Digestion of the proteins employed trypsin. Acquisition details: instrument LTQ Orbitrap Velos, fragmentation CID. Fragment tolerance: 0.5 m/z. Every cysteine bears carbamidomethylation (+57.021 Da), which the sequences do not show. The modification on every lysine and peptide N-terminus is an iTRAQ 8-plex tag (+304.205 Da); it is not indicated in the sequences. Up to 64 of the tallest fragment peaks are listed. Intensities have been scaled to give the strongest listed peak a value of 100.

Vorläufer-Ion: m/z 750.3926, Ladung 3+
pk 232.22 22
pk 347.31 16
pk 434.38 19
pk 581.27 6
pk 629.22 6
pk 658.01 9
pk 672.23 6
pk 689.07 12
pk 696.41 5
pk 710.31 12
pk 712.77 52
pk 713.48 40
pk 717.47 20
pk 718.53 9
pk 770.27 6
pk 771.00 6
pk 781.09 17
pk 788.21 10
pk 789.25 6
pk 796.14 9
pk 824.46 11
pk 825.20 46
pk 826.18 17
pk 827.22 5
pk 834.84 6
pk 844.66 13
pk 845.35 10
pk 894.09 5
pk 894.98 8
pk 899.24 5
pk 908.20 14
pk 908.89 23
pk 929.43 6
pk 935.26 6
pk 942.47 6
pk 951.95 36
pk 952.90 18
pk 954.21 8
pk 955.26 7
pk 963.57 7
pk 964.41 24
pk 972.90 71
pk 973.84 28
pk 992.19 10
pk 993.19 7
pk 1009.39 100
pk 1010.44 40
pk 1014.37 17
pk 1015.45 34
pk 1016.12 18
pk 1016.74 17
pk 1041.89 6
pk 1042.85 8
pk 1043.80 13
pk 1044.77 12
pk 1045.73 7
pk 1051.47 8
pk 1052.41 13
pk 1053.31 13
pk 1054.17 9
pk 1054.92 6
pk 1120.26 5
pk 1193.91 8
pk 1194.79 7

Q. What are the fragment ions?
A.
ion	m/z
y2	232.22
y3	347.31
y10 2+	712.77
y13 2+	908.89
b1	434.38
b2	581.27
b3	710.31
b4	825.20
b6 2+	658.01
b8 2+	781.09
b9 2+	845.35
b11 2+	951.95
b12 2+	1009.39
b4 M+1	826.18

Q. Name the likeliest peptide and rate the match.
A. EFEDKGFVQVDDGR (confidence 0.99)